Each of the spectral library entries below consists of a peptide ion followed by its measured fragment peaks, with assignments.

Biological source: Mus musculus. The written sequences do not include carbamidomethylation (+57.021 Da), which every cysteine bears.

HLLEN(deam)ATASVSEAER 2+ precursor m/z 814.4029
110.072 93 H immonium
112.087 3 R-NH3 immonium
116.071 2
126.128 3
127.125 3
127.132 4
128.129 6
136.076 2
138.067 9
155.082 2 int. AT-H2O
158.093 5 y1-NH3
166.062 3
173.093 3 int. AT
175.120 30 y1
178.135 31
197.129 3
199.181 5 int. LL-CO
201.088 4 int. EA
206.129 9
217.083 4 int. SE
223.156 100 a2
226.119 4
227.176 3 int. LL
230.171 5
234.124 3
242.114 3
243.134 3 int. LE
251.151 72 b2
269.125 4
270.109 5 int. N(deam)AT-H2O
287.136 4 y2-NH3
288.120 6 int. N(deam)AT
304.162 3 y2
313.151 3
318.230 3
328.214 2
340.163 3
341.146 3
346.225 46 b3-H2O
358.162 4 int. LEN(deam)
358.174 4 y3-NH3
364.235 5 b3
375.200 16 y3
381.142 4
399.152 5
417.163 3 int. EN(deam)AT
470.189 3
504.243 3 y4
574.248 3 y5-NH3
591.274 6 y5
608.306 2 b5
690.344 4 y6
777.376 8 y7
848.414 10 y8
949.462 10 y9
976.470 2
1002.488 5 y10-H2O
1020.499 38 y10
1135.526 14 y11
1246.559 4 y12-H2O
1264.569 15 y12
1359.643 4 y13-H2O
1377.653 32 y13
1490.738 10 y14
Confidence in the match: 99%

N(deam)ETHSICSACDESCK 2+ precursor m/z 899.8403
110.072 100 H immonium
126.055 14
126.128 6
127.125 6
127.131 9
128.129 13
128.135 11
129.103 19 y1-H2O
130.087 13 y1-NH3
133.043 34 C(cam) immonium
138.055 24
144.066 7
147.113 17 y1
156.077 7
167.093 6
168.066 9
179.093 6
180.077 6
181.061 6
186.077 11
195.088 7
199.072 6
204.087 11
207.088 8 int. HS-H2O
211.119 8 int. TH-CO
217.082 19 a2
220.076 7 int. CS-CO
225.099 18 int. HS
230.060 7 int. CS-H2O
230.171 12
239.114 18 int. TH
245.077 20 b2
248.070 16 int. CS
276.065 15 int. CD
289.134 9 y2-H2O
290.117 6 y2-NH3
301.097 12 int. CSA-H2O
307.144 38 y2
308.136 7 int. THS-H2O
319.107 11 int. CSA
326.146 9 int. THS
337.116 5
347.103 5 int. ACD
376.276 8
394.176 25 y3
405.108 11 int. CDE
437.179 11
455.189 15 a4
465.173 11 b4-H2O
474.130 6
483.184 17 b4
505.208 11 y4-H2O
523.219 12 y4
542.222 7 a5
552.206 26 b5-H2O
570.216 21 b5
594.166 5
638.245 10 y5
665.291 10 b6-H2O
683.301 5 b6
798.277 9 y6
869.313 5 y7
956.345 7 y8
1116.377 7 y9
Confidence in the match: 99%